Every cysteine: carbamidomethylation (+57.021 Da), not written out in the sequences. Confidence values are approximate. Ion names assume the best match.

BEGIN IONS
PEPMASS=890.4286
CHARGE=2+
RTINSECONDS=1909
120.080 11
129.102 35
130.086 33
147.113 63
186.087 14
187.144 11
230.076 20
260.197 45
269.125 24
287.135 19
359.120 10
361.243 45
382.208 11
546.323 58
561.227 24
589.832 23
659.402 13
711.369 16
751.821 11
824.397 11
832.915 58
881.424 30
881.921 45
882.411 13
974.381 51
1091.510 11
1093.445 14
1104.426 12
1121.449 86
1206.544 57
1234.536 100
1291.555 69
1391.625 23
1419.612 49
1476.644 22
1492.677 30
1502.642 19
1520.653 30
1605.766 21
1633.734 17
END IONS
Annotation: {"1234.536": "b10", "1121.449": "b9", "1291.555": "b11", "147.113": "y1", "546.323": "y5", "832.915": "y14++", "1206.544": "a10", "974.381": "b8", "1419.612": "b12", "260.197": "y2", "361.243": "y3", "881.921": "p-NH3++", "129.102": "y1-H2O", "130.086": "y1-NH3", "881.424": "p-H2O++", "1520.653": "b13", "561.227": "b9++", "269.125": "int. GQT-H2O", "1391.625": "a12", "589.832": "y10++", "230.076": "b2", "1502.642": "b13-H2O", "287.135": "int. GQT", "1633.734": "b14", "711.369": "y12++", "186.087": "int. GQ", "659.402": "y6", "1104.426": "b9-NH3", "120.080": "imm F", "751.821": "b13-H2O++", "824.397": "y14-NH3++", "359.120": "b3"}
Top hit: DNEQDRSEFIGQTLK
How sure: firm, 99%
Elemental formula: C74H118N22O29; Backbone bonds with an ion: 11 of 14; Neutral mass: 1778.843 Da; Residues whose order the peaks leave open: Q4-D5, R6-E8

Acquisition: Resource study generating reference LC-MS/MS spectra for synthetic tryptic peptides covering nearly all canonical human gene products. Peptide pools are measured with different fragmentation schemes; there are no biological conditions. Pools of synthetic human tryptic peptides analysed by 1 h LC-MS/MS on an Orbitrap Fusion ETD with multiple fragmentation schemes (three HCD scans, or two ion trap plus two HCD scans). The fragments were produced by HCD. The peptides are synthetic standards.